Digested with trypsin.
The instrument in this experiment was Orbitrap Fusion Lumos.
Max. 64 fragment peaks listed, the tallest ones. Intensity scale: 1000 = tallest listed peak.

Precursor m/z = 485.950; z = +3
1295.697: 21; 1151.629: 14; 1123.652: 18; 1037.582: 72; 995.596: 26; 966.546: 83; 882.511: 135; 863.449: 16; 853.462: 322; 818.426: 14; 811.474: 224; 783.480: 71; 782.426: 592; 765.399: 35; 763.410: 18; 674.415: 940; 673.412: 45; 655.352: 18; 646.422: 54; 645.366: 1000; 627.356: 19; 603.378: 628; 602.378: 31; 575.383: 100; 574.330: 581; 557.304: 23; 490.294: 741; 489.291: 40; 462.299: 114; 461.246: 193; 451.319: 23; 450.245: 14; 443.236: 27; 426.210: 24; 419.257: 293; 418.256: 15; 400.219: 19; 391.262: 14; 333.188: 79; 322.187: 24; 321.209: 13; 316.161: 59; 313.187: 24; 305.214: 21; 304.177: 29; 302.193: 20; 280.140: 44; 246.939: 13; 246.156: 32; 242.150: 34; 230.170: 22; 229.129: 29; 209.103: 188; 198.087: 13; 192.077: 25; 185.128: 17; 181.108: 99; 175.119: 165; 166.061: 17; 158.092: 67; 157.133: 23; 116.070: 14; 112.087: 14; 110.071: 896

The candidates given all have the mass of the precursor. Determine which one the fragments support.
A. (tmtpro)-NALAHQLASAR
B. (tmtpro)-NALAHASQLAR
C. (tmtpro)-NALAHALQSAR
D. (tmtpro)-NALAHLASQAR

Answer: C, (tmtpro)-NALAHALQSAR.

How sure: 99%
Peak labels:
y1	175.12
y2	246.16
y3	333.19
y4	461.25
y5	574.33
y6	645.37
y7	782.43
y8	853.46
y9	966.55
y10	1037.58
b1	419.26
b2	490.29
b3	603.38
b4	674.42
b5	811.47
b6	882.51
b7	995.60
b8	1123.65
y1-NH3	158.09
y2-NH3	229.13
y3-NH3	316.16
y4-H2O	443.24
y5-NH3	557.30
y6-H2O	627.36
y7-NH3	765.40
b7-H2O^2	489.29
a1	391.26
a2	462.30
a3	575.38
a4	646.42
a5	783.48
int AL-CO	157.13
int AH-CO	181.11
int AL	185.13
int AH	209.10
int LQ	242.15
int AHA	280.14
int ALQ	313.19
int LAH	322.19
int ALQS	400.22
int HALQ	450.25
imm H	110.07
imm R-NH3	112.09
cleaved tag	305.21